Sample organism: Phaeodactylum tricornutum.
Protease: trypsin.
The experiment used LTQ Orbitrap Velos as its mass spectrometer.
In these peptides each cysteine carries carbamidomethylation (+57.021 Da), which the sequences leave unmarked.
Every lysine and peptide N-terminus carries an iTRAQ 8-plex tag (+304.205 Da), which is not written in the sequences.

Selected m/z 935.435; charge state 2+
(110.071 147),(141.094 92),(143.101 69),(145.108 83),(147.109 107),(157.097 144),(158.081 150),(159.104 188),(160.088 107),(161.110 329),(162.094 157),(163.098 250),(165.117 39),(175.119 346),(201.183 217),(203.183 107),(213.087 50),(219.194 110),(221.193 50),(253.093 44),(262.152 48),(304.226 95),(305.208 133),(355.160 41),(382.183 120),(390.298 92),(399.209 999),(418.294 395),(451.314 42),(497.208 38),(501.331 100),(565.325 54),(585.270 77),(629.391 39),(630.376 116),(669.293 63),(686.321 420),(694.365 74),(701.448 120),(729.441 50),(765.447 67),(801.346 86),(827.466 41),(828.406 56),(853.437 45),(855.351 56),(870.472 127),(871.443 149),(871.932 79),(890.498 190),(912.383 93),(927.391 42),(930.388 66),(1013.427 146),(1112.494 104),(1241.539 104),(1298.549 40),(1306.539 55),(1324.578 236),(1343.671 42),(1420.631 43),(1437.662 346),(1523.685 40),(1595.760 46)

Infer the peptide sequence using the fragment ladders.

For the precursor at m/z 935.435 in charge state 2+, the neutral mass is 1868.855 Da.

y ladder (C-terminus first), start = water + proton (19.018):
y1 175.119: +156.101 = R
y2 262.152: +87.033 = S
y3 399.209: +137.057 = H
y ion 585.270: +186.061 = possibly W, or A + D, or E + G (order not shown)
y ion 686.321: +101.051 = T
y ion 801.346: +115.025 = D
y ion 930.388: +129.042 = E
From the last y ion to the intact peptide (MH+): 939.47 = residues not identified by this step

b series, N-terminal end first, starting from the mass of a proton (1.007):
b1 418.294: +417.287 = L/I with the terminal +304.21
b2 565.325: +147.031 = M(+15.99)
b3 694.365: +129.040 = E

Across the two ladders, b 694.365 to the complement of y 930.388: 246.12 = possibly F + V, or M(+15.99) + V (order not shown)

From these steps alone: LM[Oxidation]E{246.12}EDT{186.061}HSR. L is written for L/I.

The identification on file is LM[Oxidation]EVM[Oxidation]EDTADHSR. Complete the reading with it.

VM[Oxidation] accounts for the 246.12 gap (calc. 246.104).
AD accounts for the 186.061 gap (calc. 186.064).
The whole peptide comes to 1868.855 Da, against 1868.855 measured.

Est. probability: 0.99
Annotation: {"175.12": "y1", "262.15": "y2", "399.21": "y3", "585.27": "y5", "686.32": "y6", "801.35": "y7", "930.39": "y8", "418.29": "b1", "565.33": "b2", "694.37": "b3", "382.18": "y3-NH3", "497.21": "y4-NH3", "669.29": "y6-NH3", "912.38": "y8-H2O", "1013.43": "y9-CH4SO", "1112.49": "y10-CH4SO", "1241.54": "y11-CH4SO", "501.33": "b2-CH4SO", "630.38": "b3-CH4SO", "729.44": "b4-CH4SO", "390.30": "a1", "110.07": "immonium H"}